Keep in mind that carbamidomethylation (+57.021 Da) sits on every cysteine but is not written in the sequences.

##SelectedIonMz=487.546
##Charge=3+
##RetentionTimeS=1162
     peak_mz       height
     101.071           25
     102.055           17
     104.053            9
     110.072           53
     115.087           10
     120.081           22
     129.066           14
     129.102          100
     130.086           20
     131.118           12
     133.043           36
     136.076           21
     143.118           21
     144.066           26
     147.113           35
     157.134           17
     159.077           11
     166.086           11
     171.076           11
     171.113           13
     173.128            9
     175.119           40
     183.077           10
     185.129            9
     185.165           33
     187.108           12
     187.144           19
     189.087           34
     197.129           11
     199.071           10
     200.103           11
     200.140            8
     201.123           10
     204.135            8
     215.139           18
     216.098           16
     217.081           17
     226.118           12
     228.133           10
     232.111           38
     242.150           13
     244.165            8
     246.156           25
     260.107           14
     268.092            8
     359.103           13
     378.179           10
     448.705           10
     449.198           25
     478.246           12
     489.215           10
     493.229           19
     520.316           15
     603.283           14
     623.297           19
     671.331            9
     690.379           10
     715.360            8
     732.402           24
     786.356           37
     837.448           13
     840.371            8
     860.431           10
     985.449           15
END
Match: DTCVAQDGHVCAK
Reliability: very strong
Runners-up: n/a
Monoisotopic mass: 1459.6184 Da | Intensity explained: 41% | Bonds covered: 6 of 12 | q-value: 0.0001 | Source protein: Tenascin-like protein (GL50803_0095162, A8BZA2) | Position in protein: 264-276 | Species: Giardia intestinalis | Order not fixed by the main ion series: D1-T2, C3-V4, A5-Q6, G8-V10, C11-A12
Peak identities: Imm-Q = 101.07 | Imm-H = 110.07 | y(1)-H2O = 129.10 | y(1)-NH3 = 130.09 | Imm-C(cam) = 133.04 | y(1) = 147.11 | a(2) = 189.09 | b(2)-H2O = 199.07 | y(2)-H2O = 200.14 | y(2)-NH3 = 201.12 | b(2) = 217.08 | b(3)-H2O = 359.10 | y(3) = 378.18 | y(8)-H2O²⁺ = 448.71 | y(8)-NH3²⁺ = 449.20 | y(9)²⁺ = 493.23 | y(6) = 671.33 | y(7) = 786.36 | y(9) = 985.45

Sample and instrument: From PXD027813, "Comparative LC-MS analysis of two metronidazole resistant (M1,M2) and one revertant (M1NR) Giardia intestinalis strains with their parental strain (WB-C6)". The sample was obtained from Giardia lamblia ATCC 50803. Experimental condition: material: trophozoite cells; medium: TYI-S-33; strain: WB-C6; genotype: parental, metronidazole sensitive. Proteolysis: trypsin. The instrument was Q Exactive Plus, and the fragmentation method was HCD.